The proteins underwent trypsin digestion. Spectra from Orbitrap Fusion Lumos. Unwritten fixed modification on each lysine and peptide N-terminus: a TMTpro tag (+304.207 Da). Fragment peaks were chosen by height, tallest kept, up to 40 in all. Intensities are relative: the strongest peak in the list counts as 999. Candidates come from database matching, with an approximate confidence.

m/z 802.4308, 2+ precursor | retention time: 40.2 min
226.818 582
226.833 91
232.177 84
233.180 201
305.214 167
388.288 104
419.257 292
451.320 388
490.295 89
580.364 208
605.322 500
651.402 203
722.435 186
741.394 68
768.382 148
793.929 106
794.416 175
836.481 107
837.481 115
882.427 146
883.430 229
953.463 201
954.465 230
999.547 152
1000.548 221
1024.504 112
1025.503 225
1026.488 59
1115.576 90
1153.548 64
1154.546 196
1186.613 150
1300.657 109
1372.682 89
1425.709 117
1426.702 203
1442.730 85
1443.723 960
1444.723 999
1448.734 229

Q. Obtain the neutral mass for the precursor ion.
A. 1602.847 Da, obtained as 2 × (m/z − 1.00728).

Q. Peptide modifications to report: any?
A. Nope.

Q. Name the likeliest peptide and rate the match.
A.
* NADYNAAEK (confident)

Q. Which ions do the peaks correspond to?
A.
* 305.214 = whole tag
* 419.257 = b1+
* 451.320 = y1+
* 490.295 = b2+
* 580.364 = y2+
* 605.322 = b3+
* 651.402 = y3+
* 722.435 = y4+
* 768.382 = b4+
* 793.929 = p-NH3++
* 836.481 = y5+
* 837.481 = y5+ isotope
* 882.427 = b5+
* 953.463 = b6+
* 954.465 = b6+ isotope
* 999.547 = y6+
* 1024.504 = b7+
* 1153.548 = b8+

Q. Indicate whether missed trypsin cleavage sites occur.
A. Missed sites: 0.

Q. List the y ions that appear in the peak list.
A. y1, y2, y3, y4, y5 and y6.

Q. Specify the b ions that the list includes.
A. b1, b2, b3, b4, b5, b6, b7 and b8.